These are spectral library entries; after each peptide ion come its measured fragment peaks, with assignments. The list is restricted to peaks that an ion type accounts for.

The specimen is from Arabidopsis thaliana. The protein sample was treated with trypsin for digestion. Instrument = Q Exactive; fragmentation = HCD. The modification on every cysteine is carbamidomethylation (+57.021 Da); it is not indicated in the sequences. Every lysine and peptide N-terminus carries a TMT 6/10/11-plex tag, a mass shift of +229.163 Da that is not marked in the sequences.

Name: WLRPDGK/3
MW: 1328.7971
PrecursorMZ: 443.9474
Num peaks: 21
112.089 15 imm R-NH3
159.094 6 imm W
230.174 98 cleaved tag
323.197 12 y4^2+
343.224 33 b3^2+
376.284 21 y1
388.263 7 a1
392.246 4 y5-H2O^2+
392.734 5 y5-NH3^2+
416.256 41 b1
433.303 100 y2
449.268 83 b5^2+
457.791 13 y6^2+
458.286 5 y6^2+ 13C
529.340 23 b2
530.336 12 b2 13C
548.330 35 y3
627.380 5 y4-H2O
645.385 56 y4
668.423 31 b3-NH3
897.551 4 y6-NH3
Confidence in the match: 0.99

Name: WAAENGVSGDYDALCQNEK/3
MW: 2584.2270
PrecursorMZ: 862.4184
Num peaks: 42
133.045 33 imm C(cam)
136.078 76 imm Y
145.063 14 int. SG
159.079 5 int. DA-CO
173.058 4 int. GD
187.074 8 int. DA
230.174 70 cleaved tag
251.107 12 int. DY-CO
260.091 29 int. SGD
274.127 6 int. LC
279.102 29 int. DY
289.102 14 int. CQ
350.143 6 int. YDA
365.215 9 y4-H2O^2+
365.710 4 y4-NH3^2+
376.282 75 y1
394.129 8 int. DYD
416.255 32 b1
445.724 10 y5-NH3^2+
451.154 5 int. GDYD
454.242 6 y5^2+
487.298 35 b2
505.327 48 y2
558.333 45 b3
601.366 5 y3-H2O
602.346 14 y3-NH3
619.371 80 y3
659.388 9 a4
687.379 76 b4
729.423 11 y4-H2O
730.408 34 y4-NH3
747.431 52 y4
858.438 5 b6
889.458 5 y5-H2O
890.442 17 y5-NH3
907.464 100 y5
940.495 6 b7-NH3
1020.545 27 y6
1027.527 10 b8-NH3
1091.591 14 y7
1199.571 6 b10-NH3
1206.627 9 y8
Confidence in the match: 0.90

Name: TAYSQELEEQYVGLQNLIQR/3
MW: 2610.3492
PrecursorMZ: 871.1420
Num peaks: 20
136.078 52 imm Y
175.122 59 y1
230.174 67 cleaved tag
303.181 25 y2
402.264 16 b2
416.271 22 y3
565.332 38 b3
643.405 22 y5
652.367 24 b4
771.460 29 y6
780.434 41 b5
909.462 100 b6
941.572 84 y8
1022.551 29 b7
1040.637 26 y9
1151.586 24 b8
1152.599 24 b8 13C
1203.721 21 y10
1280.673 19 b9
1331.791 21 y11
Confidence in the match: 0.99

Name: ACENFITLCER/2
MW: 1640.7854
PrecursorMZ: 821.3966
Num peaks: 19
112.086 18 imm R-NH3
120.080 20 imm F
133.043 18 imm C(cam)
158.092 13 y1-NH3
175.118 77 y1
230.169 100 cleaved tag
273.213 28 a1
301.208 25 b1
447.166 18 y3-NH3
461.241 20 b2
590.279 14 b3
704.322 41 b4
812.883 13 precursor-NH3^2+
823.397 23 a5
851.390 46 b5
964.467 31 b6
1047.508 15 b7-H2O
1052.528 19 y8
1341.605 22 y10
Confidence in the match: 0.99

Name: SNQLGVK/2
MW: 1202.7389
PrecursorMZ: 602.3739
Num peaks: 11
230.169 100 cleaved tag
317.199 10 b1
376.274 49 y1
431.241 11 b2
531.301 11 a3
532.363 25 y3
559.301 22 b3
593.870 15 precursor-NH3^2+
672.379 7 b4
729.407 13 b5
773.512 8 y5
Confidence in the match: 0.99

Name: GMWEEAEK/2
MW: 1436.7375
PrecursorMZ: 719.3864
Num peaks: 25
159.094 3 imm W
230.174 100 cleaved tag
259.200 4 a1
287.195 20 b1
376.282 39 y1
390.243 18 a2
418.237 28 b2
505.329 15 y2
576.358 21 y3
604.320 12 b3
687.392 5 y4-H2O
705.402 18 y4
710.395 4 precursor-H2O^2+
710.888 5 precursor-NH3^2+
733.364 22 b4
734.359 7 b4 13C
816.425 3 y5-H2O
834.434 25 y5
862.408 26 b5
933.448 18 b6
934.465 3 b6 13C
1020.525 9 y6
1021.533 9 y6 13C
1062.498 13 b7
1151.582 4 y7
Confidence in the match: 0.99